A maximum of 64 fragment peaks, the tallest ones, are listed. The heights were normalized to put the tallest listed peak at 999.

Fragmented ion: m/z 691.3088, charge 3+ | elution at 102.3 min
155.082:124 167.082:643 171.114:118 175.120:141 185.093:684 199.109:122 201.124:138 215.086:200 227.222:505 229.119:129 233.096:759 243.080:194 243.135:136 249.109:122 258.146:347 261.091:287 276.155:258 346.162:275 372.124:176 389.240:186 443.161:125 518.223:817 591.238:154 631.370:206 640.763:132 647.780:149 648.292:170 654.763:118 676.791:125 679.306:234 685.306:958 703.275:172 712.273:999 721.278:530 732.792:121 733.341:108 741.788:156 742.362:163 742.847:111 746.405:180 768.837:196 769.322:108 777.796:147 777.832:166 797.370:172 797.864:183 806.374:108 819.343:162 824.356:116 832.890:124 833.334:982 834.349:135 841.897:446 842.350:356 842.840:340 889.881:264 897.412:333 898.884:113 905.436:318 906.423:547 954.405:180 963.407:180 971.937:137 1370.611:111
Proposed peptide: EMEAQISELQEDLELEK with a calcium ion in place of two protons (+37.947 Da); the site is not settled - good, 90%
Protein match: Myosin-9a isoform X1 (myh9a, A0A8M2BD16)
Location: 1112-1128
Taxon: Danio rerio
Measured neutral mass: 2070.905 Da
Annotation:
y2	276.155
y3	389.240
y5	631.370
y6	746.405
y11	1370.611
y13(2+)	806.374
y14(2+)	841.897
y15(2+)	906.423
y16(2+)	971.937
y16(3+)	648.292
b2	261.091
y2-18	258.146
y11-18(2+)	676.791
y12-18(2+)	733.341
y13-18(2+)	797.370
y13-17(2+)	797.864
y14-18(2+)	832.890
y15-18(2+)	897.412
y16-17(2+)	963.407
b2-18	243.080
b3-18	372.124
b4-18	443.161
a2	233.096
p-18(3+)	685.306

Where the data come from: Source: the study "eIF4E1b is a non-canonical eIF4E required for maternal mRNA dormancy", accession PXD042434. Sample source (organism): Danio rerio. The digestion used trypsin. Fragmentation technique: HCD.